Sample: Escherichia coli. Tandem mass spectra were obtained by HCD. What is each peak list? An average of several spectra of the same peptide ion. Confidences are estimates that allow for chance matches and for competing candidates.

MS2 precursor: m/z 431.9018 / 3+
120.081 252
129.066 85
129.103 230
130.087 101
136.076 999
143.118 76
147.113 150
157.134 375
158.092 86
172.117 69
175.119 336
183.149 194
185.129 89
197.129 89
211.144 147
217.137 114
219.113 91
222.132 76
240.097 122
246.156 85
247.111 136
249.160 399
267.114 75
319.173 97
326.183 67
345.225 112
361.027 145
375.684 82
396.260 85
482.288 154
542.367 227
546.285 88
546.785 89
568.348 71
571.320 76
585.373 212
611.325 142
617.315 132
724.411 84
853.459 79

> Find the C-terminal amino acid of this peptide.
That is arginine (R).

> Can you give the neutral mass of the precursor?
Result 1292.684 Da; calc: (m/z − 1.00728) × 3.

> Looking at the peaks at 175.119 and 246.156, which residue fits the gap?
Observed difference: 71.037. Matching residue: alanine (A). Residue mass: 71.037.

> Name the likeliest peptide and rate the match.
AIQQEIEHVAR, 99%

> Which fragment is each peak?
157.134 a2; 175.119 y1; 482.288 y4; 611.325 y5; 345.225 y3; 185.129 b2; 546.785 y9-18^2+i; 546.285 y9-18^2; 158.092 y1-17; 246.156 y2; 724.411 y6; 853.459 y7